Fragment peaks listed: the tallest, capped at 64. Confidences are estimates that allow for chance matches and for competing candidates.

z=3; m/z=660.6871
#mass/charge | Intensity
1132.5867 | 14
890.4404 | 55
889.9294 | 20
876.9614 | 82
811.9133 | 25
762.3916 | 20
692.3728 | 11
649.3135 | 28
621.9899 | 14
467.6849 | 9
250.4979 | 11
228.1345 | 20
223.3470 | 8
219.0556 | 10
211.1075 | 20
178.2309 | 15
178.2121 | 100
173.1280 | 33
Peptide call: VQLQEHLK[+114.0429]QLSNLC[+57.0215]R, 90%
Modified residues: a diglycine remnant of ubiquitin on K8 and carbamidomethylation on C14
Calculated monoisotopic mass: 1979.0371 Da
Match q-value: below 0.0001
Protein: Metaxin-3 (MTX3, Q5HYI7)
Protein positions: 217-231
Taxon: Homo sapiens
Neutral mass: 1979.039 Da
Residues whose order the peaks leave open: V1-Q2, L3-L7, S11-R15
Peak labels: 876.9614 is y13^2+ | 890.4404 is y7 | 649.3135 is y5 | 811.9133 is y12-NH3^2+ | 211.1075 is b2-NH3 | 228.1345 is b2 | 762.3916 is y6 | 1132.5867 is y8

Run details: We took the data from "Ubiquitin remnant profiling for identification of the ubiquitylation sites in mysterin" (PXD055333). Biological source: Homo sapiens. The sample: strain: HEK293T; material: cells; genotype: mysterin wild type overexpression; extract: K-ε-GG ubiquitin remnant peptide enrichment. The enzyme used for digestion was trypsin. Measured on Orbitrap Fusion Lumos (HCD).